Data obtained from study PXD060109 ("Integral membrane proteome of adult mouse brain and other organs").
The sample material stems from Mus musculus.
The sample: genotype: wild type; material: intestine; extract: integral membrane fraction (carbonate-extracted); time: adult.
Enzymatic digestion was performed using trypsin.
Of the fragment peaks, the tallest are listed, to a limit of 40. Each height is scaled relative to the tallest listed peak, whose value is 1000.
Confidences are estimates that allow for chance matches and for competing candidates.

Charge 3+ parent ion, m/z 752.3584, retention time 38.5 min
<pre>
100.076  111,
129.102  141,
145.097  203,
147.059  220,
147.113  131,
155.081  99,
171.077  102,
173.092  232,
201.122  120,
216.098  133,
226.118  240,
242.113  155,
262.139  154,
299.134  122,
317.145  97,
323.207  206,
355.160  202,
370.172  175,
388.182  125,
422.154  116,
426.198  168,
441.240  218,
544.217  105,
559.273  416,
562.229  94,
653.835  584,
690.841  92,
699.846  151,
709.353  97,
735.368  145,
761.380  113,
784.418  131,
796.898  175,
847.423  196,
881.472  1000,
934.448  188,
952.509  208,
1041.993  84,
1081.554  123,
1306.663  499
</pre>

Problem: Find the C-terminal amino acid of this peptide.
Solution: It is lysine (K).

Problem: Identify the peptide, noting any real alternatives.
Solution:
* ATSGAC(+71.04)TASQPQEAPPKPAEDK	high

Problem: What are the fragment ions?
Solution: 881.472 is y8, 653.835 is y12(2+), 1306.663 is y12, 559.273 is y5, 226.118 is internal QP, 173.092 is b2, 441.240 is y8(2+), 952.509 is y9, 323.207 is internal PPK, 145.097 is a2, 355.160 is internal PQE, 847.423 is y16(2+), 934.448 is y17(2+), 796.898 is y15(2+), 370.172 is b5-H2O, 426.198 is internal PQEA, 242.113 is b3-H2O, 262.139 is y2, 129.102 is y1-H2O, 216.098 is internal SQ, 147.113 is y1, 784.418 is y7, 388.182 is b5, 1081.554 is y10, 299.134 is b4-H2O, 761.380 is y14(2+), 544.217 is b6-H2O, 155.081 is b2-H2O, 317.145 is b4, 709.353 is y13-NH3(2+), 562.229 is b6, 1041.993 is y20(2+)

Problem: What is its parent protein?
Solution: Putative lipid scramblase CLPTM1 (Clptm1, Q8VBZ3), residues 640 to 661.

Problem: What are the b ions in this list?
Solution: b2, b4, b5 and b6.

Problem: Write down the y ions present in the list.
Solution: y1, y2, y5, y7, y8, y9, y10, y12, y14, y15, y16, y17 and y20.

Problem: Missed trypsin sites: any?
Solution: It has none.